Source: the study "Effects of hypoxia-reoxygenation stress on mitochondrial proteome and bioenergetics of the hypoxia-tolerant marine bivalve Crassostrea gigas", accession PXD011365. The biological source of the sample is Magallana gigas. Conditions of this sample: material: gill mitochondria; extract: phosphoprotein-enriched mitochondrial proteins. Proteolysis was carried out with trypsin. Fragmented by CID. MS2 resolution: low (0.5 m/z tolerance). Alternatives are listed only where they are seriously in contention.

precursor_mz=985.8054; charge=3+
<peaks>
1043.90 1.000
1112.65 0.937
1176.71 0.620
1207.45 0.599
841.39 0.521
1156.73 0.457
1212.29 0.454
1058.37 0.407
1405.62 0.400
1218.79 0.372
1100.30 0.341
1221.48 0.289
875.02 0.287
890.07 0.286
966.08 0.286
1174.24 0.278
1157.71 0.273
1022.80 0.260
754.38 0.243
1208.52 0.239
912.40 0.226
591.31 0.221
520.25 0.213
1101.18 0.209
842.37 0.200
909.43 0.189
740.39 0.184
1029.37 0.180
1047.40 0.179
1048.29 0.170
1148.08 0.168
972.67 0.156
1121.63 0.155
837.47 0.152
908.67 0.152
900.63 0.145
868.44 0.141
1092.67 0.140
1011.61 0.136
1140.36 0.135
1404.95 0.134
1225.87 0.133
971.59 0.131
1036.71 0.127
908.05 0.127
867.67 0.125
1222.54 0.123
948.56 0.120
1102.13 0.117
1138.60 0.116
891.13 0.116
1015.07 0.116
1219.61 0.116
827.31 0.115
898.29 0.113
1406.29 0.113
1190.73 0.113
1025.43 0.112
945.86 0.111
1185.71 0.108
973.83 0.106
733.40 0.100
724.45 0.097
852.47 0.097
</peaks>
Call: EGILNDEIYC(+57.02)PPETSVLLASYAC(+71.04)QAK [0.40]
Precursor neutral mass: 2954.394 Da
Fragment ions:
<peaks>
1043.90 1.000 "unknown"
1112.65 0.937 "unknown"
1176.71 0.620 "unknown"
1207.45 0.599 "b10"
841.39 0.521 "y7"
1156.73 0.457 "unknown"
1212.29 0.454 "unknown"
1058.37 0.407 "b19^2+"
1405.62 0.400 "b25^2+"
1218.79 0.372 "b22^2+"
1100.30 0.341 "unknown"
1221.48 0.289 "unknown"
875.02 0.287 "y16^2+"
890.07 0.286 "unknown"
966.08 0.286 "b17^2+"
1174.24 0.278 "b21-18^2+"
1157.71 0.273 "unknown"
1022.80 0.260 "unknown"
754.38 0.243 "y6"
1208.52 0.239 "b10 isotope"
912.40 0.226 "y8"
591.31 0.221 "y5"
520.25 0.213 "y4"
1101.18 0.209 "unknown"
842.37 0.200 "y7 isotope"
909.43 0.189 "b16^2+"
740.39 0.184 "unknown"
1029.37 0.180 "unknown"
1047.40 0.179 "b9"
1048.29 0.170 "unknown"
1148.08 0.168 "unknown"
972.67 0.156 "unknown"
1121.63 0.155 "unknown"
837.47 0.152 "unknown"
908.67 0.152 "unknown"
900.63 0.145 "unknown"
868.44 0.141 "unknown"
1092.67 0.140 "unknown"
1011.61 0.136 "unknown"
1140.36 0.135 "unknown"
1404.95 0.134 "unknown"
1225.87 0.133 "unknown"
971.59 0.131 "unknown"
1036.71 0.127 "y18^2+"
908.05 0.127 "unknown"
867.67 0.125 "unknown"
1222.54 0.123 "unknown"
948.56 0.120 "unknown"
1102.13 0.117 "unknown"
1138.60 0.116 "y10"
891.13 0.116 "unknown"
1015.07 0.116 "unknown"
1219.61 0.116 "unknown"
827.31 0.115 "unknown"
898.29 0.113 "unknown"
1406.29 0.113 "unknown"
1190.73 0.113 "unknown"
1025.43 0.112 "y9"
945.86 0.111 "unknown"
1185.71 0.108 "unknown"
973.83 0.106 "unknown"
733.40 0.100 "unknown"
724.45 0.097 "unknown"
852.47 0.097 "unknown"
</peaks>